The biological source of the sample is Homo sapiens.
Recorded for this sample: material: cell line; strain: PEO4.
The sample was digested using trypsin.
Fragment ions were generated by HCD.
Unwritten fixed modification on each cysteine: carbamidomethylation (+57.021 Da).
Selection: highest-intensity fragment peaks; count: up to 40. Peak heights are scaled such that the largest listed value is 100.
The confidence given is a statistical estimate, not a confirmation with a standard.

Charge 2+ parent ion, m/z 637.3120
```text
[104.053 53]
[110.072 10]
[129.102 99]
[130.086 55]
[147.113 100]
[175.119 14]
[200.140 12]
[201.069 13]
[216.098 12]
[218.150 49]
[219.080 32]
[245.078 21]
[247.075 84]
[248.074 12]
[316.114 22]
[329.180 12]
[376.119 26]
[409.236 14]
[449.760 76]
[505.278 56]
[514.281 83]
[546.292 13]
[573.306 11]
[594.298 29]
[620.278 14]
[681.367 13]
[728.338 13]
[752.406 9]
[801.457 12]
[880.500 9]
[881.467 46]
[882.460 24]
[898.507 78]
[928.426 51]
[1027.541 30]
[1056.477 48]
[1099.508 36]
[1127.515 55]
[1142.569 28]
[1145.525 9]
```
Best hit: MDEPVRAEQAK
Reliability: 0.99
Lower-ranked matches: -
PTMs: none; Error: -3.0 ppm; Share of listed intensity explained: 80%; Backbone bonds with an ion: 8 of 10; Taxon: Homo sapiens; Precursor neutral mass: 1272.609 Da
Interpreted peaks:
```text
[104.053 53] "immonium M"
[110.072 10] "none"
[129.102 99] "y1-H2O"
[130.086 55] "y1-NH3"
[147.113 100] "y1"
[175.119 14] "none"
[200.140 12] "y2-H2O"
[201.069 13] "none"
[216.098 12] "none"
[218.150 49] "y2"
[219.080 32] "a2"
[245.078 21] "DE internal"
[247.075 84] "b2"
[248.074 12] "none"
[316.114 22] "none"
[329.180 12] "y3-NH3"
[376.119 26] "b3"
[409.236 14] "none"
[449.760 76] "y8++"
[505.278 56] "y9-H2O++"
[514.281 83] "y9++"
[546.292 13] "y5"
[573.306 11] "none"
[594.298 29] "none"
[620.278 14] "none"
[681.367 13] "PVRAEQ internal"
[728.338 13] "b6"
[752.406 9] "none"
[801.457 12] "y7"
[880.500 9] "y8-H2O"
[881.467 46] "none"
[882.460 24] "none"
[898.507 78] "y8"
[928.426 51] "b8"
[1027.541 30] "y9"
[1056.477 48] "b9"
[1099.508 36] "none"
[1127.515 55] "b10"
[1142.569 28] "y10"
[1145.525 9] "none"
```